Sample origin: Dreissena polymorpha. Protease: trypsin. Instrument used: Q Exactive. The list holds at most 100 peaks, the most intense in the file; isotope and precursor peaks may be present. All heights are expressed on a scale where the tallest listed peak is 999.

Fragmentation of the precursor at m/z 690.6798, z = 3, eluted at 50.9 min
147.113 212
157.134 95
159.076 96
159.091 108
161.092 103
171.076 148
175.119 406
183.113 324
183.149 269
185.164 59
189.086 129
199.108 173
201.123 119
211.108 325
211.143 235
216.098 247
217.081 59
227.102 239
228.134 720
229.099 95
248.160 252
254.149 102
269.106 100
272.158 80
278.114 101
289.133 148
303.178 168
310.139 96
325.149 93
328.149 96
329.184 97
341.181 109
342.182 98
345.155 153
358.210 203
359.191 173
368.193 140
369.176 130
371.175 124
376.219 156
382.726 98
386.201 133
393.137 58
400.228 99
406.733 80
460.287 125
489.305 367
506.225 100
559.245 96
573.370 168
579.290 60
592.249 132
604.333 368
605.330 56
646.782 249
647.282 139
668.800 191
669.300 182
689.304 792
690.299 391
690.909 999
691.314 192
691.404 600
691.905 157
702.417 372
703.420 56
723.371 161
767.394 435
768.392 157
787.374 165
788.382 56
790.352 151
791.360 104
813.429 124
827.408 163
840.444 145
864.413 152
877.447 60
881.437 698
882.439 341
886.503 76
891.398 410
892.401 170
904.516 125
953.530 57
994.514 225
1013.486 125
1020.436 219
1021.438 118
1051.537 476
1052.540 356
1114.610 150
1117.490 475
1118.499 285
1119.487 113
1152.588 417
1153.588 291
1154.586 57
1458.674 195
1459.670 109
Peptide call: LPIC[Carbamidomethyl]KPMLPETTPC[Carbamidomethyl]EQR
Confidence: 99%
Modified residues: carbamidomethylation on C4 and carbamidomethylation on C14
Intensity explained: 21%
Bonds covered: 11 of 16
Species: Dreissena polymorpha
What each peak is: y1 = 175.119, a2 = 183.149, b2 = 211.143, y2 = 303.178, int(PET-H2O) = 310.139, int(PET) = 328.149, int(PML) = 342.182, y5++ = 345.155, int(PIC[Carbamidomethyl]) = 371.175, y9++ = 559.245, y4 = 592.249, y6 = 790.352, y6 iso1 = 791.360, b7 = 840.444, y7 = 891.398, y7 iso1 = 892.401, b8 = 953.530, y8 = 1020.436, y8 iso1 = 1021.438, y9 = 1117.490, y9 iso1 = 1118.499, y12 = 1458.674, y12 iso1 = 1459.670